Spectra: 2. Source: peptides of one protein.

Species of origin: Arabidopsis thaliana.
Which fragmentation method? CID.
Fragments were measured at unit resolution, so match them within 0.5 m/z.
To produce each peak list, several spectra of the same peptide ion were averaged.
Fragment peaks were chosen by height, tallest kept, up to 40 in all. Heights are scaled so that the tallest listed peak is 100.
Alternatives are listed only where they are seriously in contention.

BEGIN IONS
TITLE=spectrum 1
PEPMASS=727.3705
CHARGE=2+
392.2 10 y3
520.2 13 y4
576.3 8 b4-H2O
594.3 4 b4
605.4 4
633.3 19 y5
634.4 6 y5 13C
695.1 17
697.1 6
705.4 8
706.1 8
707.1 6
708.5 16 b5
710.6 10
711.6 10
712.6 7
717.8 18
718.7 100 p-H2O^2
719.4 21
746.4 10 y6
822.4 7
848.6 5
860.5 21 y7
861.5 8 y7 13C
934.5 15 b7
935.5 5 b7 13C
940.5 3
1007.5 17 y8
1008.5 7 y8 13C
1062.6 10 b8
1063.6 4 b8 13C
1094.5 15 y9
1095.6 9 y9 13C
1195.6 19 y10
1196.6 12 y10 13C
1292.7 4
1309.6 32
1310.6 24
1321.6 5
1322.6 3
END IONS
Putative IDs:
* [iTRAQ4plex]-NTSFNLLQGC[Carbamidomethyl]R - 0.99

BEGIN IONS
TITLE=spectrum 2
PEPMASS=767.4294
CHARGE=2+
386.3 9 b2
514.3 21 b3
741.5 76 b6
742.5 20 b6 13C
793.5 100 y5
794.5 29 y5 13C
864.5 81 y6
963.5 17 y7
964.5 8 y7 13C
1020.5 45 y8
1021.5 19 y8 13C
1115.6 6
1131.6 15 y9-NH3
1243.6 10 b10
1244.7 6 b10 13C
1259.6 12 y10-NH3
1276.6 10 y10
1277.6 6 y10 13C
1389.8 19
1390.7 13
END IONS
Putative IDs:
* [iTRAQ4plex]-LQQGVAPFEEK[iTRAQ4plex] - 0.99

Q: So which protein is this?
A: 4-hydroxy-3-methylbut-2-en-1-yl diphosphate synthase (ferredoxin), chloroplastic (ISPG, F4K0E8).

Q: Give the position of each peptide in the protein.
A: LQQGVAPFEEK (369-379), NTSFNLLQGCR (623-633).

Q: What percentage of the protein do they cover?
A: Of 741 residues, they cover 22 (3%).